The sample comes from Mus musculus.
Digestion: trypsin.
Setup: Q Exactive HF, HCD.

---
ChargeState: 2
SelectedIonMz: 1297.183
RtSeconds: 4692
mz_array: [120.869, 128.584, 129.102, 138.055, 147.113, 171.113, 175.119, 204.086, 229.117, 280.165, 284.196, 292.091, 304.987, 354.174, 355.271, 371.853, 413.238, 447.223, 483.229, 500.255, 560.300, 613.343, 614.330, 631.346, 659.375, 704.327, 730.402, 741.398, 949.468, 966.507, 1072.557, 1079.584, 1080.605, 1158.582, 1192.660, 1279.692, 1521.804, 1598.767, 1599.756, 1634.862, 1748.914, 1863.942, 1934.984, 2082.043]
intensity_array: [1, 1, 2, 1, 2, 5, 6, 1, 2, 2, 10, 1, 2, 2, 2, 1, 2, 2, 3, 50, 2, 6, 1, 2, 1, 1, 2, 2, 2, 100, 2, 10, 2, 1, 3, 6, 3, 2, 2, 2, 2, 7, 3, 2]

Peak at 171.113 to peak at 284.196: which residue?
Delta = 113.083; match: leucine or isoleucine (L/I) (residue mass 113.084).

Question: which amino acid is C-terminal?
Residue: arginine (R).

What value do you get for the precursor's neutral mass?
M = (m/z − 1.00728) × 2 = 2592.351 Da.

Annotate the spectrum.
171.113 b2, 175.119 y1, 229.117 internal-VE, 284.196 b3, 354.174 internal-PQQ, 413.238 internal-ALVE, 447.223 internal-VEFA, 483.229 y4-NH3, 500.255 y4, 613.343 y5, 631.346 y11-H2O++, 659.375 b6, 730.402 b7, 741.398 y6, 949.468 y8-NH3, 966.507 y8, 1072.557 b10, 1079.584 y9, 1192.660 y10, 1279.692 y11, 1521.804 y13, 1634.862 y14, 1748.914 y15, 1863.942 y16, 1934.984 y17, 2082.043 y18

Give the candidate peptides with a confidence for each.
VALVEFADNLNQSLIPQQIPNNR (high, 99%)